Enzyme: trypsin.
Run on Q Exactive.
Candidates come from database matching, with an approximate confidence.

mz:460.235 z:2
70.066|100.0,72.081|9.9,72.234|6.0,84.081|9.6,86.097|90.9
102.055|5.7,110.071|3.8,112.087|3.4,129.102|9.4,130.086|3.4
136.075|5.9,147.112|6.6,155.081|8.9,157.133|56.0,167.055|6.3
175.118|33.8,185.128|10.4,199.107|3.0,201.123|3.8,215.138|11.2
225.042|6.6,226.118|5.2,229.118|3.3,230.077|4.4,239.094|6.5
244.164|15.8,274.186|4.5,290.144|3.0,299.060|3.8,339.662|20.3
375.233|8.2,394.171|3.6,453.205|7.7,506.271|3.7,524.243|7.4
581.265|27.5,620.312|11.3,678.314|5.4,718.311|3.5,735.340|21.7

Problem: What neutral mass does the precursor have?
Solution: It comes to 918.455 Da, via (m/z − 1.00728) × 2.

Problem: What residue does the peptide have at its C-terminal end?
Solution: It is arginine (R).

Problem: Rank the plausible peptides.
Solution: ALDNMTVR (confidence 0.99)

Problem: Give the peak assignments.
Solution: 72.081 imm. V, 86.097 imm. L/I, 112.087 imm. R-NH3, 157.133 a2, 175.118 y1, 185.128 b2, 201.123 int. TV, 229.118 int. LD, 230.077 int. DN, 274.186 y2, 375.233 y3, 506.271 y4, 620.312 y5, 718.311 y6-NH3, 735.340 y6